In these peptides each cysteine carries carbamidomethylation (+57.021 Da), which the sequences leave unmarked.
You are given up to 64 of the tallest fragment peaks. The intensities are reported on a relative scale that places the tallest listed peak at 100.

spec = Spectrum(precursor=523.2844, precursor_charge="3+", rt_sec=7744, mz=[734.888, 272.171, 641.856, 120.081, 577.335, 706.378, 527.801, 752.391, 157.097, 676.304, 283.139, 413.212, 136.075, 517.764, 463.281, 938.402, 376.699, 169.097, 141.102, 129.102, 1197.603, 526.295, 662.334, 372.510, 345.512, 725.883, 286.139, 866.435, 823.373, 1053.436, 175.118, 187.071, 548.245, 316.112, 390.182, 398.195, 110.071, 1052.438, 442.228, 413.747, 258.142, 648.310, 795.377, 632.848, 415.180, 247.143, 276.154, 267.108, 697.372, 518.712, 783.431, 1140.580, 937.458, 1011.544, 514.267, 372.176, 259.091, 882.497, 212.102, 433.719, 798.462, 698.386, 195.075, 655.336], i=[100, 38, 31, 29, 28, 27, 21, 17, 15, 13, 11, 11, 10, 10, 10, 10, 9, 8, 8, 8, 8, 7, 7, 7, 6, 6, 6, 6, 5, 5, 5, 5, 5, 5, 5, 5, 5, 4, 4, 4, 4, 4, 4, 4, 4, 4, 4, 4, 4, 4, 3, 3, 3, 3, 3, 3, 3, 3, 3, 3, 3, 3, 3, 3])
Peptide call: VGEEVEVVGIREPR (secure, 99%)
Theoretical neutral mass: 1566.8366 Da
Precursor neutral mass: 1566.831 Da
Order not fixed by the main ion series: V8-E12
What each peak is: 734.888 -> y13++, 272.171 -> y2, 641.856 -> y11++, 577.335 -> y10++, 706.378 -> y12++, 527.801 -> y9++, 157.097 -> b2, 463.281 -> y8++, 129.102 -> a2, 725.883 -> y13-H2O++, 286.139 -> b3, 175.118 -> y1, 187.071 -> internal GE, 316.112 -> internal GEE, 413.747 -> y7++, 258.142 -> a3, 632.848 -> y11-H2O++, 415.180 -> b4, 697.372 -> b13++, 259.091 -> internal EE

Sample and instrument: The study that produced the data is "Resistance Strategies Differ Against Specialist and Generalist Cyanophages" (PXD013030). Digestion: trypsin. Instrument used: Q Exactive. Fragmentation used: HCD.